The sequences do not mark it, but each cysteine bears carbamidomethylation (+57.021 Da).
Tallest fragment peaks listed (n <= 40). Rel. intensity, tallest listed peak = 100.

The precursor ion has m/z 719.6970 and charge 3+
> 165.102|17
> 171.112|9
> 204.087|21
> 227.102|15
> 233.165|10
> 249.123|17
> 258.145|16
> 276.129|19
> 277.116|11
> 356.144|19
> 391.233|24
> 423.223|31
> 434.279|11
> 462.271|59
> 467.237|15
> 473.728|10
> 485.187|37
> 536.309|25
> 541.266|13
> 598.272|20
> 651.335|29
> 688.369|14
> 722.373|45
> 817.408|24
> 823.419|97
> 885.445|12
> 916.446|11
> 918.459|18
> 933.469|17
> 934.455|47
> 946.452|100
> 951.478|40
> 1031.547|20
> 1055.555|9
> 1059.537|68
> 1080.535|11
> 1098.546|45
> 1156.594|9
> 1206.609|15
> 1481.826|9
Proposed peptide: KYGLPEEEIFQTADLFEK [99%]
Matched intensity: 86% | Backbone bonds with an ion: 12 of 17 | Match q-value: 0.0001 | Protein: Calponin-homology (CH) domain-containing protein (PSYICH_LOCUS6428, A0A9P0CT23) | Observed mass: 2156.069 Da | Residues the ladder does not order: K1-Y2, G3-L4, P5-E6, F16-K18
Ions assigned: internal-GL at 171.112, internal-PE at 227.102, internal-FE-28 at 249.123, y2-18 at 258.145, internal-FE at 277.116, internal-PEE at 356.144, y3 at 423.223, a4 at 434.279, b4 at 462.271, y8-18^2+ at 467.237, b8^2+ at 473.728, internal-PEEE at 485.187, y4 at 536.309, y9-17^2+ at 541.266, internal-PEEEI at 598.272, y5 at 651.335, b6 at 688.369, y6 at 722.373, b7 at 817.408, y7 at 823.419, a8 at 918.459, y16^2+ at 933.469, y8-17 at 934.455, b8 at 946.452, y8 at 951.478, a9 at 1031.547, b9 at 1059.537, y9-18 at 1080.535, y9 at 1098.546, b10 at 1206.609

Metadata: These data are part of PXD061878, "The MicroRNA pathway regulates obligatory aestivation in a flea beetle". The sample comes from Psylliodes chrysocephalus. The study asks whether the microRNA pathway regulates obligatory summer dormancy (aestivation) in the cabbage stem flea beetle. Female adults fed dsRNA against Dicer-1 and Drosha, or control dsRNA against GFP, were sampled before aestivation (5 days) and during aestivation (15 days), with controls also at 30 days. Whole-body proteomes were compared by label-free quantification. The sample: material: whole body, adult females (pool of 4). The peptides come from proteins digested with trypsin. Acquired on Q Exactive with HCD.